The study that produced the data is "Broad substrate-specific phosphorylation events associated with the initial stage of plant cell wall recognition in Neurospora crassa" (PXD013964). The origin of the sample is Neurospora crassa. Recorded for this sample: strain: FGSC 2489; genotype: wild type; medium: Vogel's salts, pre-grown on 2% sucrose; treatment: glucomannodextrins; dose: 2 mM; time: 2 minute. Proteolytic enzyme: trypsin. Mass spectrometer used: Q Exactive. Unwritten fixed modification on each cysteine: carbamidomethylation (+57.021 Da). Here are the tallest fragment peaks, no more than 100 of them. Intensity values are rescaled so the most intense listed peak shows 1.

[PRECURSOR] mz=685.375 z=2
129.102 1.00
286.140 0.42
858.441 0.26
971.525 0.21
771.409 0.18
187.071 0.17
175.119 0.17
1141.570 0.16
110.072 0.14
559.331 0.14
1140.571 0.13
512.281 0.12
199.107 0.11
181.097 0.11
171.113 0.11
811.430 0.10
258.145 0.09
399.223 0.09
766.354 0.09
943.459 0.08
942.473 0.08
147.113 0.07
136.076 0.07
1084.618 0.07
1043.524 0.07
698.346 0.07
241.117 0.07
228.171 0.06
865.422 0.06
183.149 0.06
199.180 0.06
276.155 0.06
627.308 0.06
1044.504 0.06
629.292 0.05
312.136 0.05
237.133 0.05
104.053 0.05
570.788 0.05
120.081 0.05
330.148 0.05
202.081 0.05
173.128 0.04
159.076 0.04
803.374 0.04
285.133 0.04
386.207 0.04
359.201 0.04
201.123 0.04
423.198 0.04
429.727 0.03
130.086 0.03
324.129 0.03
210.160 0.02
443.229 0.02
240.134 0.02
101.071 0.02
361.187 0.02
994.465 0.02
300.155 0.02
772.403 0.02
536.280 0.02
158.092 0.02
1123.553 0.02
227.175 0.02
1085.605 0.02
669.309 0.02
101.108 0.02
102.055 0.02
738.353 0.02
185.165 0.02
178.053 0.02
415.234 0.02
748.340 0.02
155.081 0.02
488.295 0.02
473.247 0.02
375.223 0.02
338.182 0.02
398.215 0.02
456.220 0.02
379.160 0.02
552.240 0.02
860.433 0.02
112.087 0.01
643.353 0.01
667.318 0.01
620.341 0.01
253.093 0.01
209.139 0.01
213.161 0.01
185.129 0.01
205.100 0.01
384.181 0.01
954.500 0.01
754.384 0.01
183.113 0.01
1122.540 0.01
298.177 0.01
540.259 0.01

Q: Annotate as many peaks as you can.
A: 101.11 Imm-K, 112.09 Imm-R-17, 158.09 y1-17, 159.08 a2, 175.12 y1, 187.07 b2, 258.15 a3, 286.14 b3, 298.18 internal ISP, 386.21 y8(2+), 399.22 b4, 429.73 y9(2+), 488.30 y5, 559.33 y6, 754.38 y8-17, 771.41 y8, 811.43 b8, 858.44 y9, 954.50 y10-17, 971.53 y10, 1084.62 y11

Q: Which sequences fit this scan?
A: DAVIISPDAGGAKR
Est. probability: 99%

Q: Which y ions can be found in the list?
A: y1, y5, y6, y8, y9, y10 and y11.

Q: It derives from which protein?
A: ribose-phosphate diphosphokinase (NCU01786, Q1K4Q8), residues 255 to 268.

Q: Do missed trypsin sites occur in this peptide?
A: 1 in total, after K13.